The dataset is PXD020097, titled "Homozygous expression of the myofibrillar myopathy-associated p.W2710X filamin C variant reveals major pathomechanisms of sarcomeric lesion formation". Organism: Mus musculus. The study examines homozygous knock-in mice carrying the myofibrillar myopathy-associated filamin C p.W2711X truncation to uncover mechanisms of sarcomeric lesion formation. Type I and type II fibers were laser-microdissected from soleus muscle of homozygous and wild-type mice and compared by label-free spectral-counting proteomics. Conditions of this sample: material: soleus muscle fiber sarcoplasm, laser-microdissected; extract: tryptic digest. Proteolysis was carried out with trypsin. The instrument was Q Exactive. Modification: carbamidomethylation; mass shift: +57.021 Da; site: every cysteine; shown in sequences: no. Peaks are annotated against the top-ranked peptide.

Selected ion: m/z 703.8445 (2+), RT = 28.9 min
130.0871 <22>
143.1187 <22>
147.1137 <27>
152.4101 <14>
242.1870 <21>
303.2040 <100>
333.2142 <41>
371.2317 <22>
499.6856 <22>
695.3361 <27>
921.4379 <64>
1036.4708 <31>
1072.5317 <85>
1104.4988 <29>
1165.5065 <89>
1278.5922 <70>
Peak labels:
* 147.1137 = y1
* 303.2040 = y2
* 921.4379 = y7
* 1036.4708 = y8
* 1165.5065 = y9
* 1278.5922 = y10
* 242.1870 = b2
* 371.2317 = b3
* 1104.4988 = b9
* 130.0871 = y1-NH3
* 695.3361 = parent-NH3++
Top candidate: KLEDECSELK[+27.9949]K, probability 0.90
PTMs: formylation on K10 | Chemical formula: C58H99N15O23S | Share of listed intensity explained: 73% | Bonds covered: 6 of 10 | Precursor neutral mass: 1405.674 Da | Order not shown by the fragments: E5-L9